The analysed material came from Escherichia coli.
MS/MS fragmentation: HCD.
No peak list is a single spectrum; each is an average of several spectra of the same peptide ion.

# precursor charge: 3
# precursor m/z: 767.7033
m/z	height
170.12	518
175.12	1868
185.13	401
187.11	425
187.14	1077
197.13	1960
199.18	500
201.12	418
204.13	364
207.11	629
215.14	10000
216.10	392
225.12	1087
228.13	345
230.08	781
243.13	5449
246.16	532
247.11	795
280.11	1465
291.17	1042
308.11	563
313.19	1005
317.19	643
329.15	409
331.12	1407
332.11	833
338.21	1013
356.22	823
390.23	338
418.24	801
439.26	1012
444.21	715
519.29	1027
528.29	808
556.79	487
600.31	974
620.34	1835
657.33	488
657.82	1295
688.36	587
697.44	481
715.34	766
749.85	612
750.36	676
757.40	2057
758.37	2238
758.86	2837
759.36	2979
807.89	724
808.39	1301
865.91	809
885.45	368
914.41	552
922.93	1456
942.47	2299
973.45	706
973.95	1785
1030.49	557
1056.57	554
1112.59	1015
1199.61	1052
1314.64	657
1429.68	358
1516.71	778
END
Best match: EILTNDVSDN[Deamidated]SGLGQHTTTAAR
Confidence: 0.99
Calculated mass: 2300.0880 Da
Share of listed intensity explained: 73%
Backbone bonds with an ion: 19 of 21
Stretches of unproven order: E1-I2, G12-L13
Annotation: 175.12 = y1; 187.11 = internal VS; 215.14 = a2; 216.10 = internal TN; 225.12 = b2-H2O; 228.13 = internal GLG; 230.08 = internal ND; 243.13 = b2; 246.16 = y2; 317.19 = y3; 329.15 = internal NDV; 331.12 = internal TND; 338.21 = b3-H2O; 356.22 = b3; 418.24 = y4; 439.26 = b4-H2O; 444.21 = internal LTND; 519.29 = y5; 556.79 = y11++; 600.31 = y12++; 620.34 = y6; 657.82 = y13++; 715.34 = y14++; 749.85 = y15-H2O++; 750.36 = y15-H2O++ iso1; 757.40 = y7; 758.86 = y15++; 759.36 = y15++ iso1; 808.39 = y16++; 865.91 = y17++; 885.45 = y8; 914.41 = y18-NH3++; 922.93 = y18++; 942.47 = y9; 973.45 = y19++; 1112.59 = y11; 1199.61 = y12; 1314.64 = y13; 1429.68 = y14; 1516.71 = y15